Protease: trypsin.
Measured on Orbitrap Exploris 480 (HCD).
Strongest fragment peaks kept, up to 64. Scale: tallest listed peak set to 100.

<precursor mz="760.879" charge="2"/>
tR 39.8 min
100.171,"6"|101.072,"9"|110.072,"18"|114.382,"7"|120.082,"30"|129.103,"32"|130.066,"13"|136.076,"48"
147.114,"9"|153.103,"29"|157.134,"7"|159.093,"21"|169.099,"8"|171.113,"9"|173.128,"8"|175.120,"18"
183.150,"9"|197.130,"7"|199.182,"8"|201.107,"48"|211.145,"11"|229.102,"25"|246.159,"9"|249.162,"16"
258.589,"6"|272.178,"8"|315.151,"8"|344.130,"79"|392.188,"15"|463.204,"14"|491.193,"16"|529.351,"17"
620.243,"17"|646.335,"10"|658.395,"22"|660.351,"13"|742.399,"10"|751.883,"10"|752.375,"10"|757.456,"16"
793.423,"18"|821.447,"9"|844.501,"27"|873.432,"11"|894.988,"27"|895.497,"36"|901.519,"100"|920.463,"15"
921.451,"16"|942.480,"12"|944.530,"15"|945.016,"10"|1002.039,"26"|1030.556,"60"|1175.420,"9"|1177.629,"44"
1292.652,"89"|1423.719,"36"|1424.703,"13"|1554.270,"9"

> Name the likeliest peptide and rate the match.
  PMDFEGSVEGILAR - firm

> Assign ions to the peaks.
901.519: y9, 1292.652: y12, 344.130: b3, 1030.556: y10, 201.107: a2, 1177.629: y11, 1423.719: y13, 120.082: imm F, 844.501: y8, 229.102: b2, 658.395: y6, 175.120: y1, 529.351: y5, 620.243: b5, 757.456: y7, 491.193: b4, 463.204: a4, 752.375: prec-NH3²⁺, 751.883: prec-H2O²⁺, 246.159: y2, 171.113: int(GI)

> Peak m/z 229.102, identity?
Peak at m/z 229.102, assigned b2: the first 2 residues (PM), charge 1+.